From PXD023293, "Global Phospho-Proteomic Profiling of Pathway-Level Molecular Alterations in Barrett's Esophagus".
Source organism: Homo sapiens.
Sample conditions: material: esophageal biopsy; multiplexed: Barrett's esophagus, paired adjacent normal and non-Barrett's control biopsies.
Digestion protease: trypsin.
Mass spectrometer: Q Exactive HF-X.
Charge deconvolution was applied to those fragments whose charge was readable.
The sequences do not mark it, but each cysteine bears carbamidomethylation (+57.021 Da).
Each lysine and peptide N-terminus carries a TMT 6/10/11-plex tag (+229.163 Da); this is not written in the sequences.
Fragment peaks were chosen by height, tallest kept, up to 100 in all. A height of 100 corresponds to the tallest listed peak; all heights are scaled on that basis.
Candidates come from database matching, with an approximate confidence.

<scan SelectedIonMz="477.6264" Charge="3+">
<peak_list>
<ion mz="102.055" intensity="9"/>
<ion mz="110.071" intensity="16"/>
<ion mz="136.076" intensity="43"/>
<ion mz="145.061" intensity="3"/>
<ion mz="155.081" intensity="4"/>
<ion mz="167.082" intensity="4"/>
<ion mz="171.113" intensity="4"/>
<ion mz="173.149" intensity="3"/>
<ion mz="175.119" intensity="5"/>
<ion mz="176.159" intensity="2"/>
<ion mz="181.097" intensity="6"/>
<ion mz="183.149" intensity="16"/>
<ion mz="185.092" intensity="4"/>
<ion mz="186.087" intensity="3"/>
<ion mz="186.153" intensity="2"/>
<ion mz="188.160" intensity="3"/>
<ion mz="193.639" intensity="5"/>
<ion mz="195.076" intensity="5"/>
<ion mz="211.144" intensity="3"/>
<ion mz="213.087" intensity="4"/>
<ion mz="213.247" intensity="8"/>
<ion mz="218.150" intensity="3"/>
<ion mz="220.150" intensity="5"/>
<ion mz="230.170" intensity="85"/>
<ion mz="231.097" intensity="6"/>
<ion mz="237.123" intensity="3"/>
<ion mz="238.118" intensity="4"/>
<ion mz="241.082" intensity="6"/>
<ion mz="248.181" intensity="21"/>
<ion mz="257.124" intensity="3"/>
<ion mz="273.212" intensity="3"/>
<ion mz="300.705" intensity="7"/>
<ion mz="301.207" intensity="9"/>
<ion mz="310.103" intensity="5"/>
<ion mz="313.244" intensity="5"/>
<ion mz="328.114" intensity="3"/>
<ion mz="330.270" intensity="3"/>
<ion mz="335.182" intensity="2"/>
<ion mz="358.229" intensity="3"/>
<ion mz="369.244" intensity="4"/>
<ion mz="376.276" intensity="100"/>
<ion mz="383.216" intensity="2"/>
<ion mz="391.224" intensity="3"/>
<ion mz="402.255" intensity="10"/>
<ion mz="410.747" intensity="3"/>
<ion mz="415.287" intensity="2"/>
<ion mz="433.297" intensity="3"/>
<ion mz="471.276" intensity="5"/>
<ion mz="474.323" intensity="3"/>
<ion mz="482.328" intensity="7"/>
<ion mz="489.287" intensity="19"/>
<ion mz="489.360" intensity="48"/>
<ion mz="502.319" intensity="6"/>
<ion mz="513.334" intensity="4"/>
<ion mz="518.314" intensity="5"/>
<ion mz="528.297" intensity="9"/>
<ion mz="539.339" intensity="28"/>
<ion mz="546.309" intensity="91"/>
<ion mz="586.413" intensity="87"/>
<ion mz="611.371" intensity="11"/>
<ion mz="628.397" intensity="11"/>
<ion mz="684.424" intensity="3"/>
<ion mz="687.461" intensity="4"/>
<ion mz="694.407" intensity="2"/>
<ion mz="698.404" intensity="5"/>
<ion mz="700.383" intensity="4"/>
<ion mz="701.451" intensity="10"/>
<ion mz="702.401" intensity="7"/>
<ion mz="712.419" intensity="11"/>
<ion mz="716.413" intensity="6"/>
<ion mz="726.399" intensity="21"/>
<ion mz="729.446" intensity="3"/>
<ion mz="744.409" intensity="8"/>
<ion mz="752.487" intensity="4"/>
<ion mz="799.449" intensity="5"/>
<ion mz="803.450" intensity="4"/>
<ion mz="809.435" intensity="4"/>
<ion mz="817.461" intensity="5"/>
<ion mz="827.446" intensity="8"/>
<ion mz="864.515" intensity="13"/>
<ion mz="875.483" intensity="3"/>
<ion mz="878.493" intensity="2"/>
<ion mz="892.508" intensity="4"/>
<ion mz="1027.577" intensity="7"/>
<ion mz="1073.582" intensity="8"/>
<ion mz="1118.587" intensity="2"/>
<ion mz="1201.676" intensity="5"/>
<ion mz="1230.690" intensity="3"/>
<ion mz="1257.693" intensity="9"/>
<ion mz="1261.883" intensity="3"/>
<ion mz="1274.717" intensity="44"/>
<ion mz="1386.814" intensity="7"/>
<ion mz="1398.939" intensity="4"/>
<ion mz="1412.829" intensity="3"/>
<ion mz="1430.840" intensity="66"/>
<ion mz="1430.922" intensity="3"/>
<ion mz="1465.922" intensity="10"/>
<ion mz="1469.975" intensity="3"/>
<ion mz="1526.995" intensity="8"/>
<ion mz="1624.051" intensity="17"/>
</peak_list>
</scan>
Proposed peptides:
  ATSGPTTPLK 99%
PTMs: only the fixed ones; Share of listed intensity explained: 46%; Cleavages seen: 8 of 9; Source protein: Uncharacterized protein C6orf132 (C6orf132, Q5T0Z8); Residues: 675-684; Measured neutral mass: 1429.857 Da; Order not fixed by the main ion series: P5-T6
Identified fragments: {"376.276": "y1", "489.360": "y2", "586.413": "y3", "687.461": "y4", "301.207": "b1", "402.255": "b2", "489.287": "b3", "546.309": "b4", "744.409": "b6", "471.276": "b3-H2O", "528.297": "b4-H2O", "726.399": "b6-H2O", "827.446": "b7-H2O", "273.212": "a1", "518.314": "a4", "716.413": "a6", "230.170": "cleaved tag"}